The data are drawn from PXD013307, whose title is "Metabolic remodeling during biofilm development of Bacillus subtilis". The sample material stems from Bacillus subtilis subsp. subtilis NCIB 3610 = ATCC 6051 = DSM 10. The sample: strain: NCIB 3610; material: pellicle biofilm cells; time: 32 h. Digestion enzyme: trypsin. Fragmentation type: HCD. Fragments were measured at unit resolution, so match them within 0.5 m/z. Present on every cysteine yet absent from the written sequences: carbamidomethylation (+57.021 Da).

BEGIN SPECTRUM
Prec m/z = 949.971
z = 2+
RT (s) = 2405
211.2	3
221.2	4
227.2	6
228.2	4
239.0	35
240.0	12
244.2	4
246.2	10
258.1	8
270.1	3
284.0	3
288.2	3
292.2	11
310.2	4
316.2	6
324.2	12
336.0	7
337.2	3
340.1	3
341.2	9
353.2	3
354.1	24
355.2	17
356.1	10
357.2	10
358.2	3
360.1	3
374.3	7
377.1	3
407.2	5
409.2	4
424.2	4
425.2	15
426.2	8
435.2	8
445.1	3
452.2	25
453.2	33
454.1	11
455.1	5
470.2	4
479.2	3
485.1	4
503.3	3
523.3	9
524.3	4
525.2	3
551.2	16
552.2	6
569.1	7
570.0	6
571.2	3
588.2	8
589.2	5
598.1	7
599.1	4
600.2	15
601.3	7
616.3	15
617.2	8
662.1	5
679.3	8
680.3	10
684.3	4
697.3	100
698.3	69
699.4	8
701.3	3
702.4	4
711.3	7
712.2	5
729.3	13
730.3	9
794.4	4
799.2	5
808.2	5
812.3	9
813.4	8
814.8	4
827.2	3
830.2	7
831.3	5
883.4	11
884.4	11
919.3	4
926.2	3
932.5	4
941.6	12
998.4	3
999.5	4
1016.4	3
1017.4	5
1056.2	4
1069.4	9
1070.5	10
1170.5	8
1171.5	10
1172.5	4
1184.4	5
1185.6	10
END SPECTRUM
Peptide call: HTDVYLTWGEPPEQVK
Confidence in the match: secure, 99%
Other possibilities: none close
Explained intensity: 44%
Protein match: Alkanesulfonate monooxygenase (ssuD, P40402)
Species: Bacillus subtilis
Order not fixed by the main ion series: H1-T2, G9-E10, V15-K16
Peak labels:
- 246.2: y2+
- 374.3: y3+
- 503.3: y4+
- 600.2: y5+
- 697.3: y6+
- 883.4: y8+
- 1069.4: y9+
- 1170.5: y10+
- 239.0: b2+
- 354.1: b3+
- 453.2: b4+
- 616.3: b5+
- 729.3: b6+
- 1016.4: b8+
- 679.3: y6-H2O+
- 680.3: y6-NH3+
- 336.0: b3-H2O+
- 435.2: b4-H2O+
- 598.1: b5-H2O+
- 711.3: b6-H2O+
- 812.3: b7-H2O+
- 998.4: b8-H2O+
- 1184.4: b10-H2O+
- 211.2: a2+
- 425.2: a4+
- 588.2: a5+
- 701.3: a6+
- 454.1: b4+ isotope
- 599.1: b5-H2O+ isotope
- 601.3: y5+ isotope